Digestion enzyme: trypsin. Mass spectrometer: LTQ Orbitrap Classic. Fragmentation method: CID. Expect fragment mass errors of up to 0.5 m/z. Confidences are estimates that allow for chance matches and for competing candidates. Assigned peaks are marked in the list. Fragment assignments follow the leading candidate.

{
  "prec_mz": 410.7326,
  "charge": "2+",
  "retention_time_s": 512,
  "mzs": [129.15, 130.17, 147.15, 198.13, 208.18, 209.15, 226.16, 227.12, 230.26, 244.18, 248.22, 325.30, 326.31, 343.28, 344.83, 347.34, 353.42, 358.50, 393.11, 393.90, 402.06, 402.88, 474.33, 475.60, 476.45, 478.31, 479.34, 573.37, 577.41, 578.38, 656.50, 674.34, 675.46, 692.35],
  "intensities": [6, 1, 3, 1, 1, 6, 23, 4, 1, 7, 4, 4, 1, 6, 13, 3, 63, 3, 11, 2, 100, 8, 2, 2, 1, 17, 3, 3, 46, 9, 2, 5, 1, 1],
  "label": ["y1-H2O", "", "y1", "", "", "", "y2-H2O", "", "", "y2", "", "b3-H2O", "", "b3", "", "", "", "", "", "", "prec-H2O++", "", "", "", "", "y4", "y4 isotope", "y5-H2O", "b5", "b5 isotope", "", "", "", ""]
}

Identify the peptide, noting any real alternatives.
1. KTISM[+15.9949]PK (high)

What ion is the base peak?
That's prec-H2O++ at m/z 402.06, in other words the whole peptide after loss of water.

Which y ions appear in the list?
y1, y2 and y4.